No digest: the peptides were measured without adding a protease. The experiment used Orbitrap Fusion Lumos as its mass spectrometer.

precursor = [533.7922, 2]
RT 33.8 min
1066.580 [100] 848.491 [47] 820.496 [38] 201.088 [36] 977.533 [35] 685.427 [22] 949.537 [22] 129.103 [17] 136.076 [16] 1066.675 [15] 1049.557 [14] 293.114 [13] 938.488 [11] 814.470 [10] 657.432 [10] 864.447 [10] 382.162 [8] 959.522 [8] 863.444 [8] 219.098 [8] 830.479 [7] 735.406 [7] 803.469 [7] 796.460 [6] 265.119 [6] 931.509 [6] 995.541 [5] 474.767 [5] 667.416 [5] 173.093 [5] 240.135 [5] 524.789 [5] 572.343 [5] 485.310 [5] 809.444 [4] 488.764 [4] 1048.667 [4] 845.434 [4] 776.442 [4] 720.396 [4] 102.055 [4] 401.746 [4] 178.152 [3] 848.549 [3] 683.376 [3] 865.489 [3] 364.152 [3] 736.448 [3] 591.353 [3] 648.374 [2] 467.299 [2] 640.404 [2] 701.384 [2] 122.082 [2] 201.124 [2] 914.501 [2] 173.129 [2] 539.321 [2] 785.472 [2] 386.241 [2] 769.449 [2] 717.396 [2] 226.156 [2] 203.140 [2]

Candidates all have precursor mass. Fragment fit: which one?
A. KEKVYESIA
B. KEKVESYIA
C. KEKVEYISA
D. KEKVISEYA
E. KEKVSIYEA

It is E, KEKVSIYEA. Matched ions (b and y): 8 for A, 8 for B, 5 for C, 8 for D and 10 for E.

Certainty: 0.99
Peak annotations: imm E (102.06); imm Y (136.08); y2-H2O (201.09); y2 (219.10); b2-H2O (240.14); y3-H2O (364.15); y3 (382.16); b3 (386.24); b4-H2O (467.30); b4 (485.31); parent-H2O++ (524.79); b5 (572.34); a6 (657.43); b6-H2O (667.42); b6 (685.43); y7 (809.44); a7 (820.50); b7-H2O (830.48); b7 (848.49); y8 (938.49); a8 (949.54); b8-H2O (959.52); b8 (977.53); parent (1066.58)